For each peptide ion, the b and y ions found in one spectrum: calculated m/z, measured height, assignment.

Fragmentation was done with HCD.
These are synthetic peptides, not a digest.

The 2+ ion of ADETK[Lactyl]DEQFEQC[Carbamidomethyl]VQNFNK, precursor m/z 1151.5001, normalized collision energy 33
147.113	42% (y1)
187.071	50% (b2)
261.156	65% (y2)
316.114	51% (b3)
408.224	61% (y3)
417.162	30% (b4)
522.267	100% (y4)
617.278	15% (b5)
650.326	92% (y5)
732.305	18% (b6)
749.394	48% (y6)
861.347	18% (b7)
1136.474	17% (b9)

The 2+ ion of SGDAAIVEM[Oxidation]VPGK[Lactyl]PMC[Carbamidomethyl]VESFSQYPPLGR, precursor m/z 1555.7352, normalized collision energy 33
175.119	10% (y1)
331.125	16% (b4)
402.162	10% (b5)
442.277	10% (y4)
539.330	100% (y5)
702.393	92% (y6)

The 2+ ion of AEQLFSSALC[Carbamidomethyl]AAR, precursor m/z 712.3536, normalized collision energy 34
175.119	68% (y1)
201.087	28% (b2)
329.146	68% (b3)
442.230	12% (b4)
477.224	12% (y4)
590.308	16% (y5)
661.345	18% (y6)
748.377	28% (y7)
835.409	78% (y8)
982.477	100% (y9)
1095.562	28% (y10)

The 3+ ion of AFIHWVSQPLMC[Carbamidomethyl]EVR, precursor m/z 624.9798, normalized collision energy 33
175.119	15% (y1)
219.113	8% (b2)
274.187	18% (y2)
282.134	1% (y4^2)
332.197	2% (b3)
347.654	3% (y5^2)
377.705	3% (b6^2)
403.230	9% (y3)
421.221	2% (b7^2)
452.723	23% (y7^2)
469.256	23% (b4)
563.261	47% (y4)
655.335	26% (b5)
694.301	100% (y5)
754.404	28% (b6)
807.385	32% (y6)
841.436	9% (b7)
904.438	98% (y7)
969.494	20% (b8)

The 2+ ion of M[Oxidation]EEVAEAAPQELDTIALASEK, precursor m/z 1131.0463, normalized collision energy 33
147.113	15% (y1)
277.085	76% (b2)
363.187	15% (y3)
406.128	100% (b3)
434.225	13% (y4)
505.196	43% (b4)
547.309	14% (y5)
576.233	21% (b5)
618.346	38% (y6)
705.276	10% (b6)
731.430	16% (y7)
776.313	13% (b7)
832.477	21% (y8)
947.504	18% (y9)
1060.589	14% (y10)
1189.631	9% (y11)
1414.742	65% (y13)
1485.780	16% (y14)
1756.896	12% (y17)